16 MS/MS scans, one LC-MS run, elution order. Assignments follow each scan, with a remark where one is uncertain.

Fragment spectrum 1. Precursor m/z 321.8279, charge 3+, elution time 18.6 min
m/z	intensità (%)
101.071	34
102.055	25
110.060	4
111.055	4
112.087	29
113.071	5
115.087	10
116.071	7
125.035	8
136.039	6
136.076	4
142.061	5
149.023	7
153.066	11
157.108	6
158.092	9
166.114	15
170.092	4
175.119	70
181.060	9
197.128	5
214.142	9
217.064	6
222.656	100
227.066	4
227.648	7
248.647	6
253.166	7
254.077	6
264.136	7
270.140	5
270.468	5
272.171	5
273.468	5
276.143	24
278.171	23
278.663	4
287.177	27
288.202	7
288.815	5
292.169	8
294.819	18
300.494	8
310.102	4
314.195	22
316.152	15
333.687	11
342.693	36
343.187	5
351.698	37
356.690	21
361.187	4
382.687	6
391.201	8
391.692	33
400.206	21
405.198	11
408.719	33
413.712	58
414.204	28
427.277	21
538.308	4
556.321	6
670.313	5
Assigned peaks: 102.055: imm. E | 112.087: imm. R-NH3 | 157.108: y1-H2O | 158.092: y1-NH3 | 166.114: y2++ | 175.119: y1 | 214.142: y3-NH3++ | 222.656: y3++ | 278.171: y4-H2O++ | 278.663: y4-NH3++ | 287.177: y4++ | 300.494: prec-CH4SO+++ | 314.195: y2-NH3 | 316.152: prec-NH3+++ | 342.693: y5-H2O++ | 343.187: y5-NH3++ | 351.698: y5++ | 400.206: y6-NH3++ | 408.719: y6++ | 427.277: y3-NH3 | 556.321: y4-NH3
First choice: M[Oxidation]NEELRR (confidence 99%)
Formula: C37H66N14O14S; Error: +1.6 ppm; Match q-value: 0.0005; Organism: Synechococcus elongatus; Precursor neutral mass: 962.462 Da

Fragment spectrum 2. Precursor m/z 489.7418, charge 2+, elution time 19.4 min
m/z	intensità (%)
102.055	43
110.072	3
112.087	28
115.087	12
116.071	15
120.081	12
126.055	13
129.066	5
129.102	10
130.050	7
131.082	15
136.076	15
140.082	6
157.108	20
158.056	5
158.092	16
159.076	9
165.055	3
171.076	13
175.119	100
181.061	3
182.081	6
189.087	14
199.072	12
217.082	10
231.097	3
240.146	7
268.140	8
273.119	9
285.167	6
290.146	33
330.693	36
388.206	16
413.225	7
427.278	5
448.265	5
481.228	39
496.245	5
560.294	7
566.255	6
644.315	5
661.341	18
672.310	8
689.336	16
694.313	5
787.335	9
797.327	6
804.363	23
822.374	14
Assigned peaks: 102.055: imm. E | 112.087: imm. R-NH3 | 120.081: imm. F | 157.108: y1-H2O | 158.092: y1-NH3 | 175.119: y1 | 268.140: b2-NH3 | 273.119: y2-NH3 | 285.167: b2 | 290.146: y2 | 413.225: b3 | 481.228: prec-NH3++ | 560.294: b4 | 566.255: y4 | 661.341: a5 | 672.310: b5-NH3 | 689.336: b5 | 694.313: y5 | 787.335: b6-NH3 | 804.363: b6 | 822.374: y6
First choice: RQQFEDR (confidence 99%)
Formula: C40H63N15O14; Error: +1.2 ppm; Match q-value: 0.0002; Organism: Synechococcus elongatus; Precursor neutral mass: 977.469 Da

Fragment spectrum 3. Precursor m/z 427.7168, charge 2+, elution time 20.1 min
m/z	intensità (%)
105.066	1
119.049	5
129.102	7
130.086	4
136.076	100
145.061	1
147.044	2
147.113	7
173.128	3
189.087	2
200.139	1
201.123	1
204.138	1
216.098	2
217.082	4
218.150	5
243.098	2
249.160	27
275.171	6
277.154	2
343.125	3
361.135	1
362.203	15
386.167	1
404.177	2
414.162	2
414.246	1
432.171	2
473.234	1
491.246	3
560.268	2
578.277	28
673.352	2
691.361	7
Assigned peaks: 129.102: y1-H2O | 130.086: y1-NH3 | 136.076: imm. Y | 145.061: int SG | 147.113: y1 | 189.087: int SE-CO | 200.139: y2-H2O | 201.123: y2-NH3 | 216.098: int SGA | 217.082: int SE | 218.150: y2 | 249.160: a2 | 275.171: y3 | 277.154: b2 | 361.135: int SESG | 362.203: y4 | 473.234: y5-H2O | 491.246: y5 | 560.268: y6-H2O | 578.277: y6 | 673.352: y7-H2O | 691.361: y7
First choice: YLSESGAK (confidence 99%)
Formula: C37H59N9O14; Error: +1.1 ppm; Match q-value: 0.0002; Precursor neutral mass: 853.419 Da

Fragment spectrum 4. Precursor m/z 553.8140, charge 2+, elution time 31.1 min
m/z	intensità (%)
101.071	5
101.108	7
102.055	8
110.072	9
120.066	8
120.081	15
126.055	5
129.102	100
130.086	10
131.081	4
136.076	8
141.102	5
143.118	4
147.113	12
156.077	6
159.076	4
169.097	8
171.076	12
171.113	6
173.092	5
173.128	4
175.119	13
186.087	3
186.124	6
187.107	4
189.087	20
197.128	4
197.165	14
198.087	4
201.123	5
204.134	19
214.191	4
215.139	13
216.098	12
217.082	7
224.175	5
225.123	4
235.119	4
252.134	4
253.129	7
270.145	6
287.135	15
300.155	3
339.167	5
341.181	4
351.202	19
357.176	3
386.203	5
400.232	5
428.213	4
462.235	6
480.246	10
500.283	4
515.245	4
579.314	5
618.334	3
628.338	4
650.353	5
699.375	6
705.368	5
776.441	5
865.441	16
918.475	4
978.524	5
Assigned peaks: 101.071: imm. Q | 101.108: a1 | 102.055: imm. E | 120.081: imm. F | 129.102: y1-H2O | 130.086: y1-NH3 | 147.113: y1 | 186.124: y2-H2O | 187.107: y2-NH3 | 204.134: y2 | 214.191: a2 | 224.175: b2-H2O | 287.135: int SQA | 300.155: int AVE | 351.202: y3 | 386.203: int SQAV | 428.213: int QAVE | 462.235: y4-H2O | 480.246: y4 | 579.314: y5 | 650.353: y6 | 865.441: y8 | 978.524: y9
First choice: KISQAVEFGK (confidence 99%)
Formula: C50H83N13O15; Error: +0.3 ppm; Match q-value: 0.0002; Organism: Synechococcus elongatus; Precursor neutral mass: 1105.613 Da

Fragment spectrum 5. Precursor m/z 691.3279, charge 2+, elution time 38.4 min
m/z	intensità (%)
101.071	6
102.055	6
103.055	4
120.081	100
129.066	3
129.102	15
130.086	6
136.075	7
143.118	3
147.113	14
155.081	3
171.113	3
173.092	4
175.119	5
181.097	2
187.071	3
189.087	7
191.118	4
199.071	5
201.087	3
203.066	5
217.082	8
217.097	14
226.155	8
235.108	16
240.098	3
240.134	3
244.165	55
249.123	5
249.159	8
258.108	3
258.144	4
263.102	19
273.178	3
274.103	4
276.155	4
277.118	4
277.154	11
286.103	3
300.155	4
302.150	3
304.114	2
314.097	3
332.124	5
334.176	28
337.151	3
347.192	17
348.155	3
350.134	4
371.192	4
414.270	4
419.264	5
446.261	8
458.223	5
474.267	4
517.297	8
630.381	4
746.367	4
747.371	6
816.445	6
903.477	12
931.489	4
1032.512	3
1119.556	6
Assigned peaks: 102.055: imm. E | 120.081: imm. F | 129.102: y1-H2O | 130.086: y1-NH3 | 143.118: int AV-CO | 147.113: y1 | 171.113: int AV | 173.092: int AE-CO | 187.071: int GE | 189.087: int SE-CO | 199.071: int SE-H2O | 201.087: int AE | 203.066: int DS | 217.082: int SE | 235.108: a2 | 258.144: y2-H2O | 263.102: b2 | 274.103: int ESG | 276.155: y2 | 286.103: int SES-H2O | 300.155: int GEL | 304.114: int SES | 332.124: b3-H2O | 347.192: y3 | 350.134: b3 | 371.192: int GELA | 446.261: y4 | 517.297: y5 | 630.381: y6 | 816.445: y8 | 903.477: y9 | 1032.512: y10 | 1119.556: y11
First choice: FDSESGELAVAEK (confidence 99%)
Formula: C59H92N14O24; Error: +0.3 ppm; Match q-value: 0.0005; Precursor neutral mass: 1380.641 Da

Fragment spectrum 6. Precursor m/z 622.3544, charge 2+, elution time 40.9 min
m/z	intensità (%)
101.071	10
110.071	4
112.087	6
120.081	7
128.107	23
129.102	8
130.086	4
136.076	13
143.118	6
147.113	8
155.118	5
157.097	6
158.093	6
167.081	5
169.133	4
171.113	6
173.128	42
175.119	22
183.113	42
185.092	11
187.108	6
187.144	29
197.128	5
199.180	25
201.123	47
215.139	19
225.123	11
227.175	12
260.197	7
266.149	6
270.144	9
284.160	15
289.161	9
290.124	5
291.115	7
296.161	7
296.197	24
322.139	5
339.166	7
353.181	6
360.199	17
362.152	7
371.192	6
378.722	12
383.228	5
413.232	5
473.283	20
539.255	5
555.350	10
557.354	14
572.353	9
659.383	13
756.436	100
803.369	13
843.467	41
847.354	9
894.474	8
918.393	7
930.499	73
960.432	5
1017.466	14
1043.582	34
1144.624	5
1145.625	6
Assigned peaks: 112.087: imm. R-NH3 | 157.097: int SP-CO | 158.093: y1-NH3 | 167.081: int SP-H2O | 173.128: a2 | 175.119: y1 | 183.113: b2-H2O | 185.092: int SP | 187.108: int SV | 187.144: int TL-CO | 197.128: int TL-H2O | 201.123: b2 | 215.139: int TL | 266.149: int PSV-H2O | 284.160: int PSV | 289.161: y3 | 296.197: b3-H2O | 360.199: y4 | 371.192: int SPSV | 378.722: y8++ | 383.228: b4-H2O | 413.232: y9-H2O++ | 473.283: y5 | 572.353: y6 | 659.383: y7 | 756.436: y8 | 843.467: y9 | 930.499: y10 | 1043.582: y11 | 1144.624: y12 | 1145.625: y12 isotope
First choice: VTLSSPSVIAGGR (confidence 99%)
Formula: C53H94N16O18; Error: +0.8 ppm; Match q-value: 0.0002; Precursor neutral mass: 1242.694 Da

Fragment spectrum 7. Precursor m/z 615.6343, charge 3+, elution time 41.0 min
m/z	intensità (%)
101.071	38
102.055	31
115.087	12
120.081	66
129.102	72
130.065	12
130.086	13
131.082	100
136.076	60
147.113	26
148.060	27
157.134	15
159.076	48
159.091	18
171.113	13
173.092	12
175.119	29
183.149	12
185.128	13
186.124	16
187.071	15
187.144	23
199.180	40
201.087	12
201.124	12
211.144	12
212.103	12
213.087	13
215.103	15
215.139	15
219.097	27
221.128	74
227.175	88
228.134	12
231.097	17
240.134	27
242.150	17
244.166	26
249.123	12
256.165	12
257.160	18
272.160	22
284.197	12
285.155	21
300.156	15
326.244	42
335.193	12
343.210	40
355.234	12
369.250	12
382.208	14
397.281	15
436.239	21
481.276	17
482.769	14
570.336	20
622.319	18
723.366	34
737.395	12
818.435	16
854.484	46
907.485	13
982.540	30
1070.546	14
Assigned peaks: 102.055: imm. E | 129.102: y1-H2O | 130.086: y1-NH3 | 131.082: a2 | 136.076: imm. Y | 147.113: y1 | 159.076: b2 | 159.091: imm. W | 335.193: y3 | 436.239: y4 | 622.319: y5 | 723.366: y6 | 818.435: y7-H2O | 907.485: y8 | 1070.546: y9
First choice: SAETEEKYAITWTSTK (confidence 99%)
Formula: C81H125N19O30; Error: -1.6 ppm; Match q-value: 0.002; Precursor neutral mass: 1843.881 Da

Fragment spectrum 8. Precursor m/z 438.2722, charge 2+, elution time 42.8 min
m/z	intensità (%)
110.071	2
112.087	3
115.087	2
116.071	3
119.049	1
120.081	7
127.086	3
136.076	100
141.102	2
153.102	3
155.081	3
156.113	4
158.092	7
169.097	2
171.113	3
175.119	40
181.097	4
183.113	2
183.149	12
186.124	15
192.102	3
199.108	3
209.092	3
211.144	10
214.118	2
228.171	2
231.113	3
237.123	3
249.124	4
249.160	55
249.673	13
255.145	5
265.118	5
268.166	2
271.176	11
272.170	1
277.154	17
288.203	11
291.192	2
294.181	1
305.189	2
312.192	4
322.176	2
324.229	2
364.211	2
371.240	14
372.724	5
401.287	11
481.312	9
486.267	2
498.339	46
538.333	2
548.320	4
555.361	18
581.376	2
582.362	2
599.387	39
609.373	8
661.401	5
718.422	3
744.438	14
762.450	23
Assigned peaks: 112.087: imm. R-NH3 | 136.076: imm. Y | 158.092: y1-NH3 | 171.113: int TP-CO | 175.119: y1 | 181.097: int TP-H2O | 183.149: int PI-CO | 199.108: int TP | 211.144: int PI | 237.123: int YT-CO | 249.160: a2 | 249.673: y4++ | 265.118: int YT | 271.176: y2-NH3 | 277.154: b2 | 288.203: y2 | 291.192: y5-H2O++ | 294.181: int TPI-H2O | 312.192: int TPI | 324.229: int PIL | 372.724: y6-H2O++ | 401.287: y3 | 481.312: y4-NH3 | 498.339: y4 | 581.376: y5-H2O | 582.362: y5-NH3 | 599.387: y5 | 744.438: y6-H2O | 762.450: y6
First choice: IYTPILR (confidence 99%)
Formula: C42H70N10O10; Error: +2.5 ppm; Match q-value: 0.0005; Organism: Synechococcus elongatus; Precursor neutral mass: 874.530 Da

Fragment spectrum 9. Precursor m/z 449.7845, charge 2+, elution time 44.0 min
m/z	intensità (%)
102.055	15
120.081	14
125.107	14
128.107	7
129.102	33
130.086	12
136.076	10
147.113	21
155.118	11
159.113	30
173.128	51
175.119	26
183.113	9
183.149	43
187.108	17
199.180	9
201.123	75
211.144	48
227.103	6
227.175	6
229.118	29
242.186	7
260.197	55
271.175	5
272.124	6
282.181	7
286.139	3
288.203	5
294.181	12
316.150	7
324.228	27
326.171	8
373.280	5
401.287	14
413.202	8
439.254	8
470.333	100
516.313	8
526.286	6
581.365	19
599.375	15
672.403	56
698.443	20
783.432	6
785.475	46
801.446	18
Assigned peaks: 102.055: imm. E | 129.102: y1-H2O | 130.086: y1-NH3 | 147.113: y1 | 159.113: int SV-CO | 173.128: a2 | 183.113: b2-H2O | 183.149: int PI-CO | 187.108: int SV | 199.180: int IL-CO | 201.123: b2 | 211.144: int PI | 227.103: int EP | 227.175: int IL | 229.118: int VE | 242.186: y2-H2O | 260.197: y2 | 282.181: b3-H2O | 316.150: int SVE | 324.228: int PIL | 326.171: int VEP | 373.280: y3 | 413.202: int SVEP | 439.254: int VEPI | 470.333: y4 | 526.286: b5 | 581.365: y5-H2O | 599.375: y5 | 698.443: y6 | 785.475: y7
First choice: LSVEPILK (confidence 99%)
Formula: C42H75N9O12; Error: +1.0 ppm; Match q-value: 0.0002; Organism: Synechococcus elongatus; Precursor neutral mass: 897.554 Da

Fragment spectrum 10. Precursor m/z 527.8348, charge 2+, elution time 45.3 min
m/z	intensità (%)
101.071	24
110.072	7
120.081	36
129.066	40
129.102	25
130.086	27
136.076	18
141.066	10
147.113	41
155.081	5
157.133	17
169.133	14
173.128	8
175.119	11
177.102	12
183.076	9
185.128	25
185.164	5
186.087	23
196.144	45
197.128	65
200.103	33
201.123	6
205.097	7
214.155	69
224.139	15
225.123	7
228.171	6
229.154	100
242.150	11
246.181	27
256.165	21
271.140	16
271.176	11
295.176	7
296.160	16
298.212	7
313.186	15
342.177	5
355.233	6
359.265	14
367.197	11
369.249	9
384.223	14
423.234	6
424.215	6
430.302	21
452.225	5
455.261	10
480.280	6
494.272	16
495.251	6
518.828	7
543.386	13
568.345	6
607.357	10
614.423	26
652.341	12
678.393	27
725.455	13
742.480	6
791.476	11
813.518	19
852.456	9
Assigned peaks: 101.071: a1 | 129.102: y1-H2O | 130.086: y1-NH3 | 147.113: y1 | 157.133: int IA-CO | 185.128: int IA | 200.103: int AQ | 214.155: a2 | 224.139: b2-H2O | 225.123: b2-NH3 | 228.171: y2-H2O | 229.154: y2-NH3 | 242.150: b2 | 246.181: y2 | 256.165: int AIA | 271.140: int AQA | 295.176: b3-H2O | 296.160: b3-NH3 | 298.212: int IAL | 313.186: b3 | 359.265: y3 | 369.249: int AIAL | 384.223: int IAQA | 423.234: b4-H2O | 424.215: b4-NH3 | 430.302: y4 | 494.272: b5-H2O | 495.251: b5-NH3 | 518.828: prec-H2O++ | 543.386: y5 | 607.357: b6-H2O | 614.423: y6 | 678.393: b7-H2O | 725.455: y7-NH3 | 742.480: y7 | 791.476: b8-H2O | 813.518: y8
First choice: QIAQAIALVK (confidence 99%)
Formula: C48H87N13O13; Error: +0.4 ppm; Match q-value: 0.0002; Organism: Synechococcus elongatus; Precursor neutral mass: 1053.655 Da

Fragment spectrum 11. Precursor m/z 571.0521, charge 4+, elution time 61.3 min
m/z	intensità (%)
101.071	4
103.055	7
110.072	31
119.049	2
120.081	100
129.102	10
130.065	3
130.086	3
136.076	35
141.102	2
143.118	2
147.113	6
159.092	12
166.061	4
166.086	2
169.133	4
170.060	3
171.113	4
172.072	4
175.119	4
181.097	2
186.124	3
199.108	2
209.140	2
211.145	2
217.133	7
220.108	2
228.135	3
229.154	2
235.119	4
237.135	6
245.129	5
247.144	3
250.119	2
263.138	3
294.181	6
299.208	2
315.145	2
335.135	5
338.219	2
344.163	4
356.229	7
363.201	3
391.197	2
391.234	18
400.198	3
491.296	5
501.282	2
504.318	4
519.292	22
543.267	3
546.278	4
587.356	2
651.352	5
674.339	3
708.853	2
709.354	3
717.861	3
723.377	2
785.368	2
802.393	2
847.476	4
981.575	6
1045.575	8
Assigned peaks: 110.072: imm. H | 120.081: imm. F | 129.102: y1-H2O | 130.086: y1-NH3 | 136.076: imm. Y | 141.102: b3-H2O++ | 143.118: int GL-CO | 147.113: y1 | 171.113: int GL | 172.072: int GN | 181.097: int PT-H2O | 186.124: b2 | 199.108: int PT | 209.140: int VH-CO | 211.145: int LP | 217.133: int PF-CO | 228.135: int GLG | 235.119: int HP | 237.135: int VH | 245.129: int PF | 263.138: int YV | 294.181: y2 | 299.208: b3 | 335.135: int GNY | 338.219: b4-H2O | 344.163: int PVM[Oxidation] | 356.229: b4 | 391.197: int GLGY | 391.234: y3 | 400.198: int YVH | 491.296: a5 | 501.282: b5-H2O | 504.318: y4 | 519.292: b5 | 587.356: y5-CH4SO | 651.352: y5 | 708.853: b13-H2O++ | 709.354: b13-NH3++ | 717.861: b13++ | 723.377: b7 | 847.476: y7 | 981.575: y9-CH4SO | 1045.575: y9
First choice: KGLGYFGNYVHPTPVM[Oxidation]LPFK (confidence 99%)
Formula: C110H161N25O26S; Error: +1.2 ppm; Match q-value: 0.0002; Organism: Synechococcus elongatus; Precursor neutral mass: 2280.179 Da

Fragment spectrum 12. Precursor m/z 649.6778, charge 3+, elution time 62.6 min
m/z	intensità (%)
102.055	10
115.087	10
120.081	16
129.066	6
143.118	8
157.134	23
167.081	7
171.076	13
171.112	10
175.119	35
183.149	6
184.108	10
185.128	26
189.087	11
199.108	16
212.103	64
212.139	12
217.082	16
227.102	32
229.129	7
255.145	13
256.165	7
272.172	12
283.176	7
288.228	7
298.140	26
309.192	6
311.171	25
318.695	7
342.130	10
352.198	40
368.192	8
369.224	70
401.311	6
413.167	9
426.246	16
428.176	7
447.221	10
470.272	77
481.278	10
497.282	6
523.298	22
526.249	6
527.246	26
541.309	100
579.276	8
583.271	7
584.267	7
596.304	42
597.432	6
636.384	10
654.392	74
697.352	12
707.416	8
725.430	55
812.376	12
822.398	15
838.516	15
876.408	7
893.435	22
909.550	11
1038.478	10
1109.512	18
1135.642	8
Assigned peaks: 102.055: imm. E | 143.118: int GL-CO | 157.134: int AL-CO | 171.112: int GL | 175.119: y1 | 184.108: int PN-CO | 185.128: int AL | 189.087: a2 | 199.108: int TP | 212.103: int PN | 217.082: b2 | 227.102: int PE | 255.145: y2-NH3 | 256.165: int ALA | 272.172: y2 | 298.140: int PEA | 311.171: int PNV | 318.695: y6-H2O++ | 342.130: int DPE | 352.198: y3-NH3 | 368.192: int PNVG | 369.224: y3 | 413.167: int DPEA | 428.176: b4 | 470.272: y4 | 481.278: int PNVGL | 523.298: y5-H2O | 527.246: b5 | 541.309: y5 | 584.267: b6 | 596.304: int PNVGLD | 636.384: y6-H2O | 654.392: y6 | 697.352: b7 | 707.416: y7-H2O | 725.430: y7 | 812.376: b8 | 838.516: y8 | 909.550: y9 | 1038.478: b10 | 1109.512: b11 | 1135.642: y11
First choice: TDPNVGLDPEALALATPPR (confidence 99%)
Formula: C85H139N23O29; Error: +0.3 ppm; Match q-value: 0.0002; Organism: Synechococcus elongatus; Precursor neutral mass: 1946.012 Da

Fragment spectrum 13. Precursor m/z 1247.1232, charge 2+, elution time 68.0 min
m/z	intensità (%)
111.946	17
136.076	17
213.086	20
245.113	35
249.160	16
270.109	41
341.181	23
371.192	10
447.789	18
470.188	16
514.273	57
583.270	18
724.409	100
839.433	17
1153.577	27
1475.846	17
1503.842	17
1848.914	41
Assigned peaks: 136.076: imm. Y | 213.086: int PD | 249.160: a2 | 270.109: int GPD | 470.188: int PQED | 514.273: y5 | 583.270: int PQEDL | 724.409: y7 | 839.433: y8 | 1153.577: y10 | 1848.914: y16
First choice: YIGPDVPQEDLIWQDPIPAGNR (confidence 60%)
Precursor neutral mass: 2492.232 Da

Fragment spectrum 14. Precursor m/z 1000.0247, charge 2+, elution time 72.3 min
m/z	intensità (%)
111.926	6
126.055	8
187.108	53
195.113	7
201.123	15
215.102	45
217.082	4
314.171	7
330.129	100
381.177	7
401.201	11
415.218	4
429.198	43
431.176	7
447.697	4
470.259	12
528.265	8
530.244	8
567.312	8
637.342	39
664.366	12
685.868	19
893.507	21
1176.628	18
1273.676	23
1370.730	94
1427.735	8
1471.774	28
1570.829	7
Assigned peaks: 187.108: a2 | 195.113: int PP | 201.123: int VT | 215.102: b2 | 314.171: int VDV | 330.129: b3 | 381.177: int PPAD | 401.201: a4 | 415.218: int DVVT | 429.198: b4 | 528.265: b5 | 637.342: y11++ | 685.868: y12++ | 893.507: y7 | 1176.628: y10 | 1273.676: y11 | 1370.730: y12 | 1471.774: y13
First choice: DVDVVTPPPADILTEVYR (confidence 90%)
Formula: C90H143N21O30; Error: +1.9 ppm; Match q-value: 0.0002; Organism: Synechococcus elongatus; Precursor neutral mass: 1998.035 Da

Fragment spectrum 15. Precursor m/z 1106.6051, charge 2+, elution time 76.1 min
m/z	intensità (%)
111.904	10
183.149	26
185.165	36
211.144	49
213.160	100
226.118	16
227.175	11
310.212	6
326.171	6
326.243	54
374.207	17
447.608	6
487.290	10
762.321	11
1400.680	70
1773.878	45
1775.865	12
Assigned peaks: 183.149: int LP-CO | 185.165: a2 | 211.144: int LP | 213.160: b2 | 226.118: int PQ | 227.175: int IL | 326.243: b3 | 374.207: int PLY | 487.290: int LPLY | 1400.680: y13 | 1773.878: y16
First choice: LVILPLYPQFSISTSGSSFR (confidence 60%)
Precursor neutral mass: 2211.196 Da

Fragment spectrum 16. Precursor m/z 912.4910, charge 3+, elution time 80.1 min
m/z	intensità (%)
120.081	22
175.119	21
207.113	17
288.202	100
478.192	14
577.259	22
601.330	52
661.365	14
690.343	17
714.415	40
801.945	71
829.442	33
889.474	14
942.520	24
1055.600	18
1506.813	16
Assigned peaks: 120.081: imm. F | 175.119: y1 | 207.113: a2 | 288.202: y2 | 478.192: b4 | 577.259: b5 | 601.330: y5 | 690.343: b6 | 714.415: y6 | 801.945: y15++ | 829.442: y7 | 942.520: y8 | 1055.600: y9
First choice: SFENVLVGISSPPGPQALIDIPTDIR (confidence 90%)
Formula: C123H199N31O39; Error: -1.1 ppm; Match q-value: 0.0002; Organism: Synechococcus elongatus; Precursor neutral mass: 2734.451 Da

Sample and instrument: The biological material was derived from Synechococcus elongatus PCC 7942 = FACHB-805. The study examines how thylakoid membranes and photosynthetic complexes are formed in the cyanobacterium Synechococcus elongatus PCC 7942. Thylakoid biogenesis was modulated by light: cultures were grown 14 days under growth light or high light, then the high-light culture was moved to low light for 5 days. Thylakoid membrane proteomes were compared across these stages by label-free quantification. Digestion protease: trypsin. The measurements were made on Q Exactive.